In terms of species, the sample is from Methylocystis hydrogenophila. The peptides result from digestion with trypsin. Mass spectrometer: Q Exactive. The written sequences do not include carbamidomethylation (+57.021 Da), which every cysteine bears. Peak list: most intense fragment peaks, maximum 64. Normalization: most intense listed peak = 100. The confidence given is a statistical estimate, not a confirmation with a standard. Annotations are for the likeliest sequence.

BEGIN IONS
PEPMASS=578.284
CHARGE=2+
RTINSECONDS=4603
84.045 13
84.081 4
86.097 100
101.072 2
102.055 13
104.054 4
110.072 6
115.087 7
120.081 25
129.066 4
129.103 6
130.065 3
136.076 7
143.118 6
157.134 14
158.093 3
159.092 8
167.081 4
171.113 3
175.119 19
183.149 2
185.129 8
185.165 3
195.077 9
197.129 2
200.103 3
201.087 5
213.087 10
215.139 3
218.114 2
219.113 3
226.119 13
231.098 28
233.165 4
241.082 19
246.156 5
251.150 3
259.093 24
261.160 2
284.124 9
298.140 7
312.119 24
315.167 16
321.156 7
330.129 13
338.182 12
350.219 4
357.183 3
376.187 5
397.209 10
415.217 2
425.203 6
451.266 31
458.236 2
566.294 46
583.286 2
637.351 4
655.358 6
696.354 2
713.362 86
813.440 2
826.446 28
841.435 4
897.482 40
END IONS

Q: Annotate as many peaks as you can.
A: 175.119 is y1 +R, 338.182 is y2 +Y, 451.266 is y3 +I, 566.294 is y4 +D, 713.362 is y5 +F, 357.183 is y5++, 826.446 is y6 +L, 897.482 is y7 +A, 259.093 is b2 +EE, 330.129 is b3 +A, 158.093 is y1-NH3, 321.156 is y2-NH3, 241.082 is b2-H2O, 312.119 is b3-H2O, 425.203 is b4-H2O, 102.055 is a1, 231.098 is a2, 157.134 is int. AL-CO, 185.129 is int. AL, 201.087 is int. EA, 233.165 is int. LF-CO, 261.160 is int. LF, 376.187 is int. LFD, 84.045 is Imm-E-H2O, 86.097 is Imm-L/I, 120.081 is Imm-F, 136.076 is Imm-Y

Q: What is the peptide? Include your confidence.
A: EEALFDIYR - 0.90

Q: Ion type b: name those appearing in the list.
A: b2 and b3.